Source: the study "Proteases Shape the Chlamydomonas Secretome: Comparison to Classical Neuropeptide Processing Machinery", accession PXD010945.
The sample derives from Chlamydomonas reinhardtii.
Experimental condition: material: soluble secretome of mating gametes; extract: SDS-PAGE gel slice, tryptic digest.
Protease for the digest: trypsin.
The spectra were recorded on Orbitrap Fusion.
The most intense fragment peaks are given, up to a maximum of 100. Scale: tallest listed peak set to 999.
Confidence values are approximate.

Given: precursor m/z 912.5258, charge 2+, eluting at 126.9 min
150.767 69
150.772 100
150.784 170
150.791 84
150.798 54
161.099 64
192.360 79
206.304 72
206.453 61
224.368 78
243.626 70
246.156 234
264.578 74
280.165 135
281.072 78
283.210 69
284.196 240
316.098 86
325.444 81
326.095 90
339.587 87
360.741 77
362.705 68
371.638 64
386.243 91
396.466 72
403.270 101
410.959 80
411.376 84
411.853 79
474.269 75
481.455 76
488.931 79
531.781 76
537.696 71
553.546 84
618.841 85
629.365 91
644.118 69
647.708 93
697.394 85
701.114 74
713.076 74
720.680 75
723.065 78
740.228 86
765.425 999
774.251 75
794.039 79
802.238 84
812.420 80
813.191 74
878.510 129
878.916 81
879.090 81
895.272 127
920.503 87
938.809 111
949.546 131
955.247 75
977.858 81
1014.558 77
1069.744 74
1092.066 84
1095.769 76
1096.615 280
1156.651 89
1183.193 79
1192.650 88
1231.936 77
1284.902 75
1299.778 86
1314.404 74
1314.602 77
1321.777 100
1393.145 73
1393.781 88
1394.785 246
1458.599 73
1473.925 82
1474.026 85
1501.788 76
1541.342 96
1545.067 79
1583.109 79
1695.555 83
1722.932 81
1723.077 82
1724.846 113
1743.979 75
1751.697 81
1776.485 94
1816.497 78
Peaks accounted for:
m/z 246.16: y2+
m/z 474.27: y4+
m/z 765.43: y7+
m/z 878.51: y8+
m/z 949.55: y9+
m/z 1096.62: y10+
m/z 1393.78: y13+
m/z 697.39: y13++
m/z 284.20: b3+
m/z 629.37: b6+
Candidate: LGLFPTVFALPPPLDAR - very strong
Modifications: none; Molecular formula: C89H138N20O21; Mass error: +1.4 ppm; Matched intensity: 25%; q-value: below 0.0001; From protein: tRNA nucleotidyltransferase/poly(A) polymerase RNA and SrmB- binding domain-containing protein (CHLRE_17g726000v5, A0A2K3CQM4); Taxon: Chlamydomonas reinhardtii; Precursor neutral mass: 1823.037 Da; Order not shown by the fragments: L1-L3, P5-T6, L14-D15, A16-R17